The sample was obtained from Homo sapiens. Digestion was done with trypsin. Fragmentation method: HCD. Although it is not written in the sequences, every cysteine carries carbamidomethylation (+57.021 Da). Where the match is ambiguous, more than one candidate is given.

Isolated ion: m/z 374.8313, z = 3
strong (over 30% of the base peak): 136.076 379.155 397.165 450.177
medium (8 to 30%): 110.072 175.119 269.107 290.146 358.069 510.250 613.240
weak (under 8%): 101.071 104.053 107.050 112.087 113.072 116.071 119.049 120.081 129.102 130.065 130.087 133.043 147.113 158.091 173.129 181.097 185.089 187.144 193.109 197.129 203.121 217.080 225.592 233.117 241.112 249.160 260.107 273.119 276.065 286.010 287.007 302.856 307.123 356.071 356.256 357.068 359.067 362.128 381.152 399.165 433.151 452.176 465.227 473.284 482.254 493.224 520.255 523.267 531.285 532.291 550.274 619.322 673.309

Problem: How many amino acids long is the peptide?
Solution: 8 amino acid residues.

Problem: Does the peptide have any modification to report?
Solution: No reportable modification.

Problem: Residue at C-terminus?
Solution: Residue: arginine (R).

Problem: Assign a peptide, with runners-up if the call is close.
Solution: HMQLYCDR
Confidence in the match: high
Lower-ranked matches: none found

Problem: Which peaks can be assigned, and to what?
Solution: 175.119 is y1 +R; 290.146 is y2 +D; 450.177 is y3 +C; 225.592 is y3++; 613.240 is y4 +Y; 307.123 is y4++; 269.107 is b2 +HM; 397.165 is b3 +Q; 510.250 is b4 +L; 673.309 is b5 +Y; 158.091 is y1-NH3; 273.119 is y2-NH3; 433.151 is y3-NH3; 217.080 is y3-NH3++; 379.155 is b3-H2O; 241.112 is a2; 482.254 is a4; 260.107 is MQ internal; 276.065 is CD internal; 101.071 is Imm-Q; 104.053 is Imm-M; 110.072 is Imm-H; 112.087 is Imm-R-NH3; 133.043 is Imm-C(cam); 136.076 is Imm-Y

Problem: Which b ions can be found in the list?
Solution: b2, b3, b4 and b5.

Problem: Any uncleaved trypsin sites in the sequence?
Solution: The peptide contains none.

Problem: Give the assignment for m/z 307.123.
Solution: The ion y4++ accounts for m/z 307.123: the last 4 residues (YCDR), charge 2+.

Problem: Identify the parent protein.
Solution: DNA replication licensing factor MCM5 (MCM5, P33992), residues 244 to 251.